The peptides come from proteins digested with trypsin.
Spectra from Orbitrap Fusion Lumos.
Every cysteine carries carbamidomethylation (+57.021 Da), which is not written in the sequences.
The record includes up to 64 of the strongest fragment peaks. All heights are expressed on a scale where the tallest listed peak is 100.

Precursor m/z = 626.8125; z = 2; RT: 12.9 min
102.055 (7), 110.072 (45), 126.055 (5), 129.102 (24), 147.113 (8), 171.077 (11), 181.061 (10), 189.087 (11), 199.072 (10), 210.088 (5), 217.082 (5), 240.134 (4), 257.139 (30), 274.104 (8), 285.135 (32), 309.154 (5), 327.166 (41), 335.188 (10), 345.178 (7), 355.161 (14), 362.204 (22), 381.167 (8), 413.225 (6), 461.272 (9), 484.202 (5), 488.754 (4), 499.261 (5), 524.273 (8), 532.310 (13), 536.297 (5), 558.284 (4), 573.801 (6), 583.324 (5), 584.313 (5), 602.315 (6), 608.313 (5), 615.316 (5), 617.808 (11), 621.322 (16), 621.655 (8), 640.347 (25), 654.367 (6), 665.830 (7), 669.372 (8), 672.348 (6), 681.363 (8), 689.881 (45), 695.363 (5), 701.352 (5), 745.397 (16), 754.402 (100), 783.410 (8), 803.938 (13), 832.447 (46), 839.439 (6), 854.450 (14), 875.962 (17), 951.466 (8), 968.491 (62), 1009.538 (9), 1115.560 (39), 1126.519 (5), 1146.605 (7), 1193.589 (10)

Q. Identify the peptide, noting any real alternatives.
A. HFNAEQIHTR 99%

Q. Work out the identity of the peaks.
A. 968.491 [y8], 110.072 [immonium H], 1115.560 [y9], 285.135 [b2], 257.139 [a2], 854.450 [y7], 617.808 [precursor-H2O 2+], 783.410 [y6], 381.167 [b3-H2O], 951.466 [y8-NH3], 102.055 [immonium E], 654.367 [y5], 413.225 [y3], 558.284 [y9 2+]
Probably mixed in: ESGVEVNRPTAAHAVSQK, 3+, precursor 627.33. Ions: 147.113 [y1], 217.082 [b2], 274.104 [b3], 362.204 [y3], 461.272 [y4], 532.310 [y5], 669.372 [y6], 1009.538 [y10]